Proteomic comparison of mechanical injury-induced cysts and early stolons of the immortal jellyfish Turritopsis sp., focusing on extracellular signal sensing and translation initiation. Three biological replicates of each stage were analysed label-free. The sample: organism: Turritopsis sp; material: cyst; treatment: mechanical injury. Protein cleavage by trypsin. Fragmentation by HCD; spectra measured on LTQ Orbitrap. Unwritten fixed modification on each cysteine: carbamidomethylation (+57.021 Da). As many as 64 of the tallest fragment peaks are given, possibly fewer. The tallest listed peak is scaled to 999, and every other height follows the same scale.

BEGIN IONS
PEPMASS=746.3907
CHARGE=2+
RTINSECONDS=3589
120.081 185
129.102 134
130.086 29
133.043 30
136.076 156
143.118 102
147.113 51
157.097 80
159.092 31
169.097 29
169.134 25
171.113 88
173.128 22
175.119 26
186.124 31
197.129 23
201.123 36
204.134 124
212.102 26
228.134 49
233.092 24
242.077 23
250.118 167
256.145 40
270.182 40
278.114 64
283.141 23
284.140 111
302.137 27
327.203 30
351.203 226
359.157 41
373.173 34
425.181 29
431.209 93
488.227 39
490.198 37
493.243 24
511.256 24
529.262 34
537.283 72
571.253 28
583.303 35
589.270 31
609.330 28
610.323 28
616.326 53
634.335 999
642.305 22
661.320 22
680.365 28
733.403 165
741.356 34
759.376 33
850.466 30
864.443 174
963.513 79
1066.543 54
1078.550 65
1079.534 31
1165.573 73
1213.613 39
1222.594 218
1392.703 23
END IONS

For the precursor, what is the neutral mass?
1490.767 Da; that is (m/z − 1.00728) times 2.

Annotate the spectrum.
147.113	y1 +K
204.134	y2 +G
351.203	y3 +F
537.283	y4 +W
634.335	y5 +P
733.403	y6 +V
864.443	y7 +M
963.513	y8 +V
1078.550	y9 +D
1165.573	y10 +S
1222.594	y11 +G
1392.703	y13 +GL
157.097	b2 +VG
270.182	b3 +L
327.203	b4 +G
529.262	b6 +SD
759.376	b8 +VM
130.086	y1-NH3
186.124	y2-H2O
511.256	b6-H2O
610.323	b7-H2O
741.356	b8-H2O
129.102	a2
143.118	int. GL-CO
169.134	int. VP-CO
171.113	int. GL
197.129	int. VP
228.134	int. GLG
256.145	int. PW-CO
284.140	int. PW
302.137	int. SDV
359.157	int. GSDV
373.173	int. LGSD
431.209	int. PWF
488.227	int. PWFG
120.081	Imm-F
159.092	Imm-W

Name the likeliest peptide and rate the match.
VGLGSDVMVPWFGK (99%)

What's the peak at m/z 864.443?
m/z 864.443 is due to y7, that is, the last 7 residues (MVPWFGK), charge 1+.

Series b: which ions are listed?
b2, b3, b4, b6 and b8.